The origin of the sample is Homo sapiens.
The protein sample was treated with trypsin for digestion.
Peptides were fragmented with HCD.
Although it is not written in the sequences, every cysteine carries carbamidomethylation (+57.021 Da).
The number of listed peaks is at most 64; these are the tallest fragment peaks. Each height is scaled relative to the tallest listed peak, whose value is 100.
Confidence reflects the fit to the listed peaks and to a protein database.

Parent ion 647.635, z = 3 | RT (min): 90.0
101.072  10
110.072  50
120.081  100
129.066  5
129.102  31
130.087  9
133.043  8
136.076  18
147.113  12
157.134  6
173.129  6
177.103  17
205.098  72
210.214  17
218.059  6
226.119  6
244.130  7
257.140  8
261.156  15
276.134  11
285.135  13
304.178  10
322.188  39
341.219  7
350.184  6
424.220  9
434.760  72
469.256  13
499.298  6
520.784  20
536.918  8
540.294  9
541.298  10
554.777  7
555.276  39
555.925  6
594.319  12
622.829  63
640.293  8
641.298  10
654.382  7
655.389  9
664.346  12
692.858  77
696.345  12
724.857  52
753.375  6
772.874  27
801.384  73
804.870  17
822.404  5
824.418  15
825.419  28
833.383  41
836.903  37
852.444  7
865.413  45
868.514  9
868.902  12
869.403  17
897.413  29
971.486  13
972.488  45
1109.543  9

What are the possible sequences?
FGAGCGM[Oxidation]GFGDGRGVGLGPR
Match confidence: very high

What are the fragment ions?
ion	m/z
y5	499.298
y7	655.389
y9	868.514
y9++	434.760
y11++	520.784
y12++	594.319
y13++	622.829
y14++	696.345
y15++	724.857
y16++	804.870
y17++	833.383
y17+++	555.925
y18++	868.902
y19++	897.413
b2	205.098
b3	276.134
y14-CH4SO++	664.346
y15-CH4SO++	692.858
y16-CH4SO++	772.874
y17-CH4SO++	801.384
y18-CH4SO++	836.903
y19-CH4SO++	865.413
a2	177.103
Imm-F	120.081
Imm-C(cam)	133.043
y18++ isotope	869.403